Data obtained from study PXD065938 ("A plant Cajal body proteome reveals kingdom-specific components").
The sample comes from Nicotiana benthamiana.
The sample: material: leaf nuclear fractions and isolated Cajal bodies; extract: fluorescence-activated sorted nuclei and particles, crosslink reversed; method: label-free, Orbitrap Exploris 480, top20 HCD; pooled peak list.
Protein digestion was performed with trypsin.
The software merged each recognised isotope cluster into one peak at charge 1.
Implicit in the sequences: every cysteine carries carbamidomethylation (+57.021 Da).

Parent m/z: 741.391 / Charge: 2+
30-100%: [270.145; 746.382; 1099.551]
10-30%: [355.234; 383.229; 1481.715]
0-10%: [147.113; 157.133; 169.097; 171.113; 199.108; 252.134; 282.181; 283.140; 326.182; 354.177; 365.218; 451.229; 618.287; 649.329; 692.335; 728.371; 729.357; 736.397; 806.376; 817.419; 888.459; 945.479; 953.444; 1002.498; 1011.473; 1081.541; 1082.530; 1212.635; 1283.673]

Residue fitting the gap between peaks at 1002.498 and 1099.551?
The spacing comes out at 97.053. That corresponds to proline (P), residue mass 97.053.

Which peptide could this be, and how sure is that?
TPAIPGGAAPPGSNFK, very strong

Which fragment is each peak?
* 147.113 = y1+
* 169.097 = int. PA
* 171.113 = a2+
* 199.108 = b2+
* 252.134 = b3-H2O+
* 270.145 = b3+
* 282.181 = int. PAI
* 283.140 = int. PGGA
* 354.177 = int. PGGAA
* 355.234 = a4+
* 365.218 = b4-H2O+
* 383.229 = b4+
* 451.229 = int. PGGAAP
* 649.329 = y6+
* 728.371 = y7-H2O+
* 729.357 = y7-NH3+
* 736.397 = b9+
* 746.382 = y7+
* 817.419 = y8+
* 888.459 = y9+
* 945.479 = y10+
* 1002.498 = y11+
* 1081.541 = y12-H2O+
* 1082.530 = y12-NH3+
* 1099.551 = y12+
* 1212.635 = y13+
* 1283.673 = y14+

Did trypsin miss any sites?
It has none.

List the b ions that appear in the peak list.
b2, b3, b4 and b9.

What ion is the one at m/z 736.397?
m/z 736.397 = b9+; the first 9 residues (TPAIPGGAA), charge 1+.